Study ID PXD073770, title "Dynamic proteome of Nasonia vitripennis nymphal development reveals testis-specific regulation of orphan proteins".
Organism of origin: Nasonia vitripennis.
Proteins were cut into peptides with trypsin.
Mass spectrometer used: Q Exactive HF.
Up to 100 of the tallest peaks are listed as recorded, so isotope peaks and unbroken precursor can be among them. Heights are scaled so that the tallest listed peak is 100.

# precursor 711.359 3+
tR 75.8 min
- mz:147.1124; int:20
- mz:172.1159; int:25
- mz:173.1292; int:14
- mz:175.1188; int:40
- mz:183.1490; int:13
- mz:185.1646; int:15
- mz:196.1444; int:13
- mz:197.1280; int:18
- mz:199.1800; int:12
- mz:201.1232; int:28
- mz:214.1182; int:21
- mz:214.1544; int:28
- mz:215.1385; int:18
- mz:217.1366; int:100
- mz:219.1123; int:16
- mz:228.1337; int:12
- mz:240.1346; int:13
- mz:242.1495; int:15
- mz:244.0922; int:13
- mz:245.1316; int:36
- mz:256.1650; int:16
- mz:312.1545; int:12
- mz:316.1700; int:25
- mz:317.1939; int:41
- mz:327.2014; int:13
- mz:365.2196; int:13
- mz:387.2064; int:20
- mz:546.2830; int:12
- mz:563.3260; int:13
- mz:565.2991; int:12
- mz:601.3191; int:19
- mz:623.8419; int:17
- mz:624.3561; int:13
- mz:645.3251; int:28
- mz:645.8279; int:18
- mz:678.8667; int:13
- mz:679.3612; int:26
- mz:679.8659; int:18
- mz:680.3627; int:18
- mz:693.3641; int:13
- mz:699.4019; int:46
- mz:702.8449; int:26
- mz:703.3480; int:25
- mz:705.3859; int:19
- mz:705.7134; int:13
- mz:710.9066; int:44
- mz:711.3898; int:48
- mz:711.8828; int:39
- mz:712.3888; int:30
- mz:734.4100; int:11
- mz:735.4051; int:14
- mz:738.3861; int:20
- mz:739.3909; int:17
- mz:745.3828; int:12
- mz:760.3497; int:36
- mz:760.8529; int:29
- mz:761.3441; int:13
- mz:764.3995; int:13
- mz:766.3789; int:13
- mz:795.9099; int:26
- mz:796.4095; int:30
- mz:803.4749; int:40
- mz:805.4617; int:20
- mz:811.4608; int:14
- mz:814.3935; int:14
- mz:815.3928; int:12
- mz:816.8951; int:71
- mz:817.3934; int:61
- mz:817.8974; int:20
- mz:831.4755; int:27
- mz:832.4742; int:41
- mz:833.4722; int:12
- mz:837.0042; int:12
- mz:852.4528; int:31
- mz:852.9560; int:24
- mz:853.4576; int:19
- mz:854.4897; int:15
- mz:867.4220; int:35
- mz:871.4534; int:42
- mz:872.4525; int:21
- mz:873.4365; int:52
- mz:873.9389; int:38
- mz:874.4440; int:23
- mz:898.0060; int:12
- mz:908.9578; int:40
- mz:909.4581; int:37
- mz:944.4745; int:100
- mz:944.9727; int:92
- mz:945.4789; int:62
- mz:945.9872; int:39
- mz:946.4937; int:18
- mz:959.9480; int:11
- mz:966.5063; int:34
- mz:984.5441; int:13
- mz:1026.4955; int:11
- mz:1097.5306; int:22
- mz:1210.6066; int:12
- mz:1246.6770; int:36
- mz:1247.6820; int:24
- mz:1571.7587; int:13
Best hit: MIAALLDDESSGDRLLDAAR (strong, 90%)
PTMs: none
Molecular formula: C88H150N26O33S
Backbone bonds with an ion: 9 of 19
Protein: Talin-1 (A0A7M7H5R8)
Protein positions: 616-635
Organism: Nasonia vitripennis
Residues whose order the peaks leave open: M1-I2, E9-D17
Ion assignments: y1 175.1188, a2 217.1366, b2 245.1316, int(IAA) 256.1650, b3 316.1700, y3 317.1939, b4 387.2064, y12²⁺ 645.3251, y12²⁺ 13C 645.8279, y13²⁺ 702.8449, y13²⁺ 13C 703.3480, y14²⁺ 760.3497, y14²⁺ 13C 760.8529, y15²⁺ 816.8951, y15²⁺ 13C 817.3934, y15²⁺ 13C2 817.8974, y16²⁺ 873.4365, y16²⁺ 13C 873.9389, y16²⁺ 13C2 874.4440, y17²⁺ 908.9578, y17²⁺ 13C 909.4581, y18²⁺ 944.4745, y18²⁺ 13C 944.9727, y18²⁺ 13C2 945.4789, y18²⁺ 13C3 945.9872